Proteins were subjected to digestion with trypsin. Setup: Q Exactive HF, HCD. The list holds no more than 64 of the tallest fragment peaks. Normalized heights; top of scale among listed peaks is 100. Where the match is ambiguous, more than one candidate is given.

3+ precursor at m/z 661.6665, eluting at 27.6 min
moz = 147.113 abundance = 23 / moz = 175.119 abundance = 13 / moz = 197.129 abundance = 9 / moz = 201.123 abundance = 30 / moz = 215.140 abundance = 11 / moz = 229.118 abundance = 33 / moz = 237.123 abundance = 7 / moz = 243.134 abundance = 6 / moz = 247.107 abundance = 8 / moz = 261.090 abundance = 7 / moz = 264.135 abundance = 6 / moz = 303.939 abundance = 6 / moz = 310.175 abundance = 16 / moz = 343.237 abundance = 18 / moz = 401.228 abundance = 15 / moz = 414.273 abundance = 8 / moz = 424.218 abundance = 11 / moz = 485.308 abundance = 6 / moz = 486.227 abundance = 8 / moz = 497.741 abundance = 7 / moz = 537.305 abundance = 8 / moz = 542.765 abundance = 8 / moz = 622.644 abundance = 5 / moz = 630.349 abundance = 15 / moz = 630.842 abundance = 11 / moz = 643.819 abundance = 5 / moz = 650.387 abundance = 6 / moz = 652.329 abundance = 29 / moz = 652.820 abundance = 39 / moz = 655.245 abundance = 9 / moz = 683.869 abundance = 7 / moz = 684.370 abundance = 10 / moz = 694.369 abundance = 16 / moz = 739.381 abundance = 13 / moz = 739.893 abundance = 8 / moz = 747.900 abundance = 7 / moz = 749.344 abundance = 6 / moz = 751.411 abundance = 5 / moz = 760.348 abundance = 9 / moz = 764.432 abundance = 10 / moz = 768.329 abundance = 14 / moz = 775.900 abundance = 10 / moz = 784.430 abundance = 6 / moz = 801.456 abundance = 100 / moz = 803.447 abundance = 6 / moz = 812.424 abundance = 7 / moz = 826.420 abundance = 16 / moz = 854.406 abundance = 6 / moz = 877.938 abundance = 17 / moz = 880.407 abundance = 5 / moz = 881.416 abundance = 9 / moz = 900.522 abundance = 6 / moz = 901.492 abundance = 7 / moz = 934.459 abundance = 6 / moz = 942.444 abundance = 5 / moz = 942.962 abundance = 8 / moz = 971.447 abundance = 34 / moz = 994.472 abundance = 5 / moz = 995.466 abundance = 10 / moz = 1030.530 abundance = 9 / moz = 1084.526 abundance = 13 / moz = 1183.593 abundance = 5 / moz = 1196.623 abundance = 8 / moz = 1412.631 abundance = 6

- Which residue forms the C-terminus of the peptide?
  Lysine (K).

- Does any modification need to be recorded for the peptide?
  Negative.

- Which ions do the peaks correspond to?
  y1 147.11
y3 343.24
y4 414.27
y5 485.31
y7 751.41
y11 1196.62
y13^2+ 683.87
y14^2+ 747.90
y15^2+ 812.42
y16^2+ 877.94
b2 229.12
y14-NH3^2+ 739.38
a2 201.12
y13^2+ 13C 684.37

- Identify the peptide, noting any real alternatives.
  VEMEQGLSKETHEAAPVK
Conf.: 99%
Probably co-isolated: QYEHNIINYK [z=2] - y2 310.18, y3 424.22, y4 537.31, y5 650.39, y6 764.43, y7 901.49, y8 1030.53